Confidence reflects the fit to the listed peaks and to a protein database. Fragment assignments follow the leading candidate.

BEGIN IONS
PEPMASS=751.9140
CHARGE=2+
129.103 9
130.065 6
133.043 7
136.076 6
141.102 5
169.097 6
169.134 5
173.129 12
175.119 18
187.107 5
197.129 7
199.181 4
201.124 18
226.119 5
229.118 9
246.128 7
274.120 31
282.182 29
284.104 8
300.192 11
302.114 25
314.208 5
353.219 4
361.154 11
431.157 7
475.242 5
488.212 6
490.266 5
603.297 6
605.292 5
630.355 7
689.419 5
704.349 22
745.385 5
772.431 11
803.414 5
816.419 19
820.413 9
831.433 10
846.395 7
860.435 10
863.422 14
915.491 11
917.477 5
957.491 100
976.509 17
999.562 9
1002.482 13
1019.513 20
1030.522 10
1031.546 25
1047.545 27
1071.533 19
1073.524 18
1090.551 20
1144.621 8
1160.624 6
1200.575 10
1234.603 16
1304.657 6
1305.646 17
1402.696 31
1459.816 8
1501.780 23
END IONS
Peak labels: 175.119 (y1) | 490.266 (y4) | 605.292 (y5) | 863.422 (y7) | 1019.513 (y9) | 1090.551 (y10) | 187.107 (b2) | 300.192 (b3) | 846.395 (y7-NH3) | 1002.482 (y9-NH3) | 1073.524 (y10-NH3) | 169.097 (b2-H2O) | 282.182 (b3-H2O) | 314.208 (SLI internal)
Rank 1: VSLIAGVSK(carb)DVTDR (0.90)
Formula: C63H111N19O23
Error: +2.3 ppm
Cleavages seen: 8 of 13
Measured neutral mass: 1501.813 Da
Order taken from the database: V1-S2, G6-V7, S8-K9, V11-D13

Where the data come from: Origin (species): Enterobacter cloacae. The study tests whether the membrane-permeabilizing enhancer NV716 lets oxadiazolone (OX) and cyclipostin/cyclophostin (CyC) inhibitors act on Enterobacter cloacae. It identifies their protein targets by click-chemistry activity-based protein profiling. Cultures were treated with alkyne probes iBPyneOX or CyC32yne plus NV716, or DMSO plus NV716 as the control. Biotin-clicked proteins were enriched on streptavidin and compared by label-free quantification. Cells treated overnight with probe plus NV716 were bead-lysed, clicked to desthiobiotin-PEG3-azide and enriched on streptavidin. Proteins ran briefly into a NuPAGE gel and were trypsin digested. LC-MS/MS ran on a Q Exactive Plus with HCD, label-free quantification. The peptides come from proteins digested with trypsin. The experiment used Q Exactive Plus as its mass spectrometer. Where isotope peaks gave a fragment's charge, it was converted to its singly charged m/z.